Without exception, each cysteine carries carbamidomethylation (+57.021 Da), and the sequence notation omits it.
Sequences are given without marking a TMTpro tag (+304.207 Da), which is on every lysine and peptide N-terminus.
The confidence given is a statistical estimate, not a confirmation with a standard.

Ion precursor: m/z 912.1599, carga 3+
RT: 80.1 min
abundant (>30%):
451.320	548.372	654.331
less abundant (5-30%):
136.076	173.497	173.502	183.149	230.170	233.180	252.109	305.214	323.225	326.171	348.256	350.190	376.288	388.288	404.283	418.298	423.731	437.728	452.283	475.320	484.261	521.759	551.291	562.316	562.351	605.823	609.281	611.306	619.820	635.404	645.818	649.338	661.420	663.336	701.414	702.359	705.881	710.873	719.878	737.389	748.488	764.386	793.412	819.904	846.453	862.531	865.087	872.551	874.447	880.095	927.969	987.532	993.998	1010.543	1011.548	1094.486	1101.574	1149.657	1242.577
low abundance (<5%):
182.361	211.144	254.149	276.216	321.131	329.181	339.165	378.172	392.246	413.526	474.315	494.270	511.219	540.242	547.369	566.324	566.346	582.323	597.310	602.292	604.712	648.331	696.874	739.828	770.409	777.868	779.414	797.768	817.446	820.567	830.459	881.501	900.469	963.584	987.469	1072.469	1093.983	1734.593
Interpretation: FNGGGHINHSIFWTNLSPK (99%)
PTMs: only the fixed ones | Formula: C114[13C]14H190N30[15N]4O32 | Theoretical neutral mass: 2733.4636 Da | Cleavages seen: 16 of 18 | From protein: Superoxide dismutase [Mn], mitochondrial (Sod2, P07895) | Protein positions: 90-108 | Species: Rattus norvegicus
Fragment annotation: 252.109 NH internal | 305.214 tag ion | 329.181 TNL internal | 437.728 b6^2+ | 451.320 y1 | 452.283 b1 | 494.270 b7^2+ | 548.372 y2 | 551.291 b8^2+ | 566.324 b2 | 611.306 b9-17^2+ | 619.820 b9^2+ | 635.404 y3 | 654.331 b10-18^2+ | 663.336 b10^2+ | 710.873 b11-18^2+ | 719.878 b11^2+ | 737.389 b5 | 748.488 y4 | 793.412 b12^2+ | 817.446 y11^2+ | 846.453 a6 | 862.531 y5 | 874.447 b6 | 927.969 b14-18^2+ | 963.584 y6 | 987.532 b7 | 993.998 b15^2+ | 1101.574 b8 | 1149.657 y7

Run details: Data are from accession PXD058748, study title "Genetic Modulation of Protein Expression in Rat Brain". Sampled organism(s): Rattus norvegicus. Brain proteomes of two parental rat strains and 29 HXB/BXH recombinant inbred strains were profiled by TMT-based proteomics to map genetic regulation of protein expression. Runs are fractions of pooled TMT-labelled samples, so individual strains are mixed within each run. Sample conditions: material: whole brain. Proteolytic enzyme: trypsin. Measured on Orbitrap Fusion (HCD).